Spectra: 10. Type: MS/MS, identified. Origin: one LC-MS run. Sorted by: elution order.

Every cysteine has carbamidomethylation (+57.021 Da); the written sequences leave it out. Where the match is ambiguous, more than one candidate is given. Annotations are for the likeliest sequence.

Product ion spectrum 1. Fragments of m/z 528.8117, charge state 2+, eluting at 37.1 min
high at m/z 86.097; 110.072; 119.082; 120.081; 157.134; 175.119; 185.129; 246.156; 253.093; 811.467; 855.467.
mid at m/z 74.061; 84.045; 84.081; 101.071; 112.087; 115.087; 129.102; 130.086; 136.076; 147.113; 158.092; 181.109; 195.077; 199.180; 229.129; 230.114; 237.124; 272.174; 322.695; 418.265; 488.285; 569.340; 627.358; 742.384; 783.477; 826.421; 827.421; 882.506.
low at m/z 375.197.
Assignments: 246.16 (y2) | 86.10 (imm L/I) | 175.12 (y1) | 157.13 (a2) | 811.47 (b7) | 855.47 (y7-NH3) | 185.13 (b2) | 742.38 (y6-NH3) | 783.48 (a7) | 112.09 (imm R-NH3) | 84.05 (imm E-H2O) | 322.70 (y5++) | 488.29 (y4) | 158.09 (y1-NH3) | 627.36 (y5-NH3) | 882.51 (b8) | 229.13 (y2-NH3) | 569.34 (b5) | 375.20 (y3)
ID: ALLDRLEAR
Probability: 99%
Runners-up: nothing close
Mods: none | Calculated mass: 1055.6087 Da

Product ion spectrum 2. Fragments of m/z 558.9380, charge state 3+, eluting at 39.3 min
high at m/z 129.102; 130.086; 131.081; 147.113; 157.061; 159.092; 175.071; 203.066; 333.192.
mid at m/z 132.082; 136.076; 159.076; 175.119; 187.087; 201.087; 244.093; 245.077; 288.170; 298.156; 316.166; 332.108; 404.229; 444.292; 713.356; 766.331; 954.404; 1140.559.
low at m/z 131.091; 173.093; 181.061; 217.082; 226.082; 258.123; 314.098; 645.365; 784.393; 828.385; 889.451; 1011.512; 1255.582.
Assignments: 159.09 (imm W) | 203.07 (b2) | 175.07 (a2) | 147.11 (y1) | 333.19 (y2) | 129.10 (y1-H2O) | 130.09 (y1-NH3) | 404.23 (y3) | 245.08 (internal DE) | 316.17 (y2-NH3) | 244.09 (internal EN) | 332.11 (b3) | 226.08 (internal EN-H2O) | 131.09 (y1-NH3 isotope) | 314.10 (b3-H2O) | 258.12 (internal AW) | 217.08 (internal DE-CO) | 645.37 (y5)
ID: SDENLAREDQLAWK
Probability: 90%
Runners-up: nothing close
Mods: none | Calculated mass: 1673.8009 Da

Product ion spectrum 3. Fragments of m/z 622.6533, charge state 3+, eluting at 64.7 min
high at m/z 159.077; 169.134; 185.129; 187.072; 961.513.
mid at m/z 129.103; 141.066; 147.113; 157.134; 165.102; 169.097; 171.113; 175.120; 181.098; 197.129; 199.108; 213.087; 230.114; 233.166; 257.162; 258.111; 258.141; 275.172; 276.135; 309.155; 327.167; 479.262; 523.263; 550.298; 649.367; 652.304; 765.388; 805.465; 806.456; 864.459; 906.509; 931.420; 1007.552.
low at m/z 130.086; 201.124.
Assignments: 187.07 (b2) | 159.08 (a2) | 550.30 (y5) | 649.37 (y6) | 479.26 (y4) | 327.17 (internal PTQ) | 129.10 (y1-H2O) | 276.14 (internal QF) | 258.11 (b3) | 805.47 (y8) | 309.16 (internal PTQ-H2O) | 906.51 (y9) | 1007.55 (y10) | 275.17 (y2) | 171.11 (internal VA) | 169.10 (internal AP) | 230.11 (a3) | 199.11 (internal PT) | 257.16 (y2-H2O) | 147.11 (y1) | 181.10 (internal PT-H2O) | 130.09 (y1-NH3)
ID: DAAPTQFQTTGVVAGFQK
Probability: 99%
Runners-up: nothing close
Mods: none | Calculated mass: 1864.9319 Da
Likely interfering peptide: ALVPVLEGYQR (2+, m/z 622.85): 175.12 (y1) | 185.13 (b2) | 523.26 (y4) | 652.30 (y5) | 765.39 (y6) | 864.46 (y7) | 961.51 (y8)

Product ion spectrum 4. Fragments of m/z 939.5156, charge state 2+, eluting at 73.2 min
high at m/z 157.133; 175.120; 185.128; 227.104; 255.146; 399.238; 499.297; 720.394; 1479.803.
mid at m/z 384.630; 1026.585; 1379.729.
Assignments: 1479.80 (y14) | 175.12 (y1) | 399.24 (b3) | 255.15 (y2-NH3) | 499.30 (y5) | 1026.59 (y9) | 1379.73 (b12)
ID: IERPAVGEWLVEAGVPR
Probability: 90%
Runners-up: nothing close
Mods: none | Calculated mass: 1877.0159 Da

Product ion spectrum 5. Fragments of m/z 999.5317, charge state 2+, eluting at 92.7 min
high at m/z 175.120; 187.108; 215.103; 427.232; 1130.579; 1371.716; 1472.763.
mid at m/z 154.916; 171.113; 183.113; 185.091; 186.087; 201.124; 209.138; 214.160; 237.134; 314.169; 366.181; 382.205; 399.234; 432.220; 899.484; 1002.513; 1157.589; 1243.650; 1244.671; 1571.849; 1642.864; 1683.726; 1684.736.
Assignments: 1472.76 (y15) | 1130.58 (y11) | 1371.72 (y14) | 175.12 (y1) | 427.23 (b6) | 1243.65 (y12) | 1571.85 (y16) | 432.22 (y4) | 1002.51 (y9) | 1642.86 (y17) | 186.09 (b3) | 183.11 (internal VT-H2O) | 399.23 (a6) | 201.12 (internal VT) | 171.11 (internal VA)
ID: GAGVAAVTGALGALTLQDAEGR
Probability: 90%
Runners-up: nothing close
Mods: none | Calculated mass: 1997.0542 Da

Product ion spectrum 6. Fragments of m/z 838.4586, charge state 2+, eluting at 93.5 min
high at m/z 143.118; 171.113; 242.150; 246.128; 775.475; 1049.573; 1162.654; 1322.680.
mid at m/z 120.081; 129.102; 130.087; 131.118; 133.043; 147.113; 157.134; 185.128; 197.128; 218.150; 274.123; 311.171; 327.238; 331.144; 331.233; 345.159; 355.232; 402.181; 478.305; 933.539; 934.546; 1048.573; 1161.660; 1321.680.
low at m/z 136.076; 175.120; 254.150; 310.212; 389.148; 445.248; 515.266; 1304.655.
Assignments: 242.15 (b3) | 171.11 (b2) | 143.12 (a2) | 246.13 (internal LC-CO) | 775.48 (y7) | 274.12 (internal LC) | 133.04 (imm C(cam)) | 1048.57 (y10) | 478.31 (y4) | 1161.66 (y11) | 218.15 (y2) | 345.16 (internal ALC) | 933.54 (y9) | 129.10 (y1-H2O) | 157.13 (internal IA-CO) | 327.24 (a4) | 355.23 (b4) | 331.23 (y3) | 147.11 (y1) | 185.13 (internal IA) | 120.08 (imm F) | 130.09 (y1-NH3) | 1321.68 (y12) | 389.15 (internal CLD) | 515.27 (b5) | 445.25 (internal PTVF) | 1304.66 (y12-NH3)
ID: GIALCLDGTPTVFLAK
Probability: 99%
Runners-up: nothing close
Mods: only the fixed ones | Calculated mass: 1674.9015 Da

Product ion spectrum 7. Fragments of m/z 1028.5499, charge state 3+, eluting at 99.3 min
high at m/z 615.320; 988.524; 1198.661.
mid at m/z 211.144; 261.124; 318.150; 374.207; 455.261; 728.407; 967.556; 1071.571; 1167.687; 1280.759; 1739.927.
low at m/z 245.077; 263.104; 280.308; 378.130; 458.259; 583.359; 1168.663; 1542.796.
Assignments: 1198.66 (y11) | 615.32 (y6) | 988.52 (y9) | 261.12 (internal PY) | 211.14 (internal PI) | 374.21 (internal IPY) | 728.41 (y7) | 1280.76 (b14) | 455.26 (b6) | 967.56 (b11) | 378.13 (internal DFD) | 583.36 (b7) | 245.08 (internal DE) | 263.10 (internal DF)
ID: AIAAGAKPSTVSIIDFDEVPIPYLPGNATR
Probability: 90%
Runners-up: nothing close
Mods: none | Calculated mass: 3082.6339 Da

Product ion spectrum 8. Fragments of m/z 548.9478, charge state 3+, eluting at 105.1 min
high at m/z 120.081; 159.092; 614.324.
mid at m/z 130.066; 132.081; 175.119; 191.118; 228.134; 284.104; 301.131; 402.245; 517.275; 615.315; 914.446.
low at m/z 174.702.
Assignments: 159.09 (imm W) | 120.08 (imm F) | 614.32 (y5) | 191.12 (a2) | 402.25 (y3) | 175.12 (y1) | 517.28 (y4) | 228.13 (internal NL) | 914.45 (y7) | 301.13 (internal WN)
ID: AFWNLVNWPDVQR
Probability: 90%
Runners-up: nothing close
Mods: none | Calculated mass: 1643.8209 Da

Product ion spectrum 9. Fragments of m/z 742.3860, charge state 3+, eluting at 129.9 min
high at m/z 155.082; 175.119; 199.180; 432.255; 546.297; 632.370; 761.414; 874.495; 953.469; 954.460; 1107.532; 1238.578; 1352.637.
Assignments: 761.41 (y7) | 953.47 (b8) | 175.12 (y1) | 1107.53 (b10) | 874.50 (y8) | 432.26 (y4) | 1238.58 (b11) | 632.37 (y6) | 155.08 (internal PG)
ID: [Gln->pyro-Glu]-QLLFEHAMPGMLLETVSGIR
Probability: 90%
Runners-up: nothing close
Mods: cyclisation to pyroglutamate on the N-terminus | Calculated mass: 2224.1384 Da

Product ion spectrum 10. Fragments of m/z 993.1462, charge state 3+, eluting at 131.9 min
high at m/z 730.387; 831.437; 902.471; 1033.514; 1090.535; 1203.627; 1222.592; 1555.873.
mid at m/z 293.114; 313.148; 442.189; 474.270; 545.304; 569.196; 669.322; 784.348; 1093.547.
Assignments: 1090.54 (y11) | 730.39 (y7) | 902.47 (y9) | 1222.59 (b13) | 1203.63 (y12) | 831.44 (y8) | 1033.51 (y10) | 1093.55 (b12) | 569.20 (internal EYEM[Oxidation]) | 293.11 (internal EY) | 669.32 (b8) | 784.35 (b9) | 474.27 (y4) | 545.30 (y5)
ID: GVADPTGADPLVEYEM[Oxidation]LLGMATGQAEAVR
Probability: 90%
Runners-up: nothing close
Mods: oxidation on M16 | Calculated mass: 2976.4209 Da

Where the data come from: Biological source: Microbacterium sp. Conditions of this sample: strain: HG3. Proteins were digested with trypsin. Instrument: Q Exactive HF.